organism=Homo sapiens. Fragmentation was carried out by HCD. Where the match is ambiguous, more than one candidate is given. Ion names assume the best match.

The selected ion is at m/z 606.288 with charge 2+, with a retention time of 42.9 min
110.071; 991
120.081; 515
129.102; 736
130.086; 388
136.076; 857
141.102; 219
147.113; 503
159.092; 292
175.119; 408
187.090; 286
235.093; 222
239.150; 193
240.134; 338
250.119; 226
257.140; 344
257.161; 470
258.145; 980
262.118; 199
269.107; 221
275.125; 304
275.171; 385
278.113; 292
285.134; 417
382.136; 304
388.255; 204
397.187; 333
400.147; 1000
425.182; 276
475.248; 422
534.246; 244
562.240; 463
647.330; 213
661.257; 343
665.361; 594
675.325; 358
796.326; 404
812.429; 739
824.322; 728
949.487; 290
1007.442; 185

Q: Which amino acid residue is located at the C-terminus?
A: Residue: lysine (K).

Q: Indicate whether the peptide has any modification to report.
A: None.

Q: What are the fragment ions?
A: 147.11 [y1 +K] | 275.17 [y2 +Q] | 388.26 [y3 +I] | 665.36 [y6 +GGY] | 812.43 [y7 +F] | 949.49 [y8 +H] | 475.25 [y8^2+] | 400.15 [b3 +MMH] | 661.26 [b6 +FGG] | 824.32 [b7 +Y] | 129.10 [y1-H2O] | 130.09 [y1-NH3] | 257.16 [y2-H2O] | 258.15 [y2-NH3] | 382.14 [b3-H2O] | 235.09 [a2] | 796.33 [a7] | 257.14 [HF-CO internal] | 262.12 [FGG internal] | 269.11 [MH internal] | 278.11 [GGY internal] | 285.13 [HF internal] | 425.18 [FGGY internal] | 110.07 [Imm-H] | 120.08 [Imm-F] | 136.08 [Imm-Y]

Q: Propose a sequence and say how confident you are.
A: MMHFGGYIQK, probability 99%